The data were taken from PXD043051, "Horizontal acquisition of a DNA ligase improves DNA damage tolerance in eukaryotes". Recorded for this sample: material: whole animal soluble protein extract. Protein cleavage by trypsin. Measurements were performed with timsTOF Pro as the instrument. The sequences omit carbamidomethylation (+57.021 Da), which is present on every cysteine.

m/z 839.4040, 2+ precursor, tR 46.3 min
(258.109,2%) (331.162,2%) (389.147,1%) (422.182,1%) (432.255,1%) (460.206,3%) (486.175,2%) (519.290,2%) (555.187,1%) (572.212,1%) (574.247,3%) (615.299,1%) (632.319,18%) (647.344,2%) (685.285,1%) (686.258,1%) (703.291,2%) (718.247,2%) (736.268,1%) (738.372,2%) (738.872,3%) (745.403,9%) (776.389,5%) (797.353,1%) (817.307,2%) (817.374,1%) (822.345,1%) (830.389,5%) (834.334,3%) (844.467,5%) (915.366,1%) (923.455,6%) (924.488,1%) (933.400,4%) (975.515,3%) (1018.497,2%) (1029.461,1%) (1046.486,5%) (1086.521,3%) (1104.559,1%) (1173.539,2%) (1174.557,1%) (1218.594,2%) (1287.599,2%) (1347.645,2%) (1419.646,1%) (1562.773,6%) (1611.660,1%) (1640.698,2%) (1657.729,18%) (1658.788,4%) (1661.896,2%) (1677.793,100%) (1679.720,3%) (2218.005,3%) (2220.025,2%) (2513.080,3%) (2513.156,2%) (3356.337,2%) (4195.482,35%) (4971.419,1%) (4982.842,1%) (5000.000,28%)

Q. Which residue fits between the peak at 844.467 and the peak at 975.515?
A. The step is 131.048; methionine (M) has residue mass 131.040 and matches it.

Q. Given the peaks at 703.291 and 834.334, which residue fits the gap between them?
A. The gap is 131.043, which matches methionine (M), residue mass 131.040.

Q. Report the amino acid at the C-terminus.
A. Arginine, i.e. R.

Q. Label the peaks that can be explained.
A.
- 422.18: y3
- 632.32: y5
- 745.40: y6
- 844.47: y7
- 975.52: y8
- 1104.56: y9
- 1218.59: y10
- 1347.65: y11
- 738.37: y12^2+
- 1562.77: y13
- 331.16: b3
- 460.21: b4
- 574.25: b5
- 703.29: b6
- 834.33: b7
- 933.40: b8
- 1046.49: b9
- 615.30: y5-NH3
- 685.29: b6-H2O
- 686.26: b6-NH3
- 817.31: b7-NH3
- 1029.46: b9-NH3
- 830.39: precursor-H2O^2+
- 1677.79: precursor
- 738.87: y12^2+ M+1

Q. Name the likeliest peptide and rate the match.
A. DSKENEMVLPICSR, firm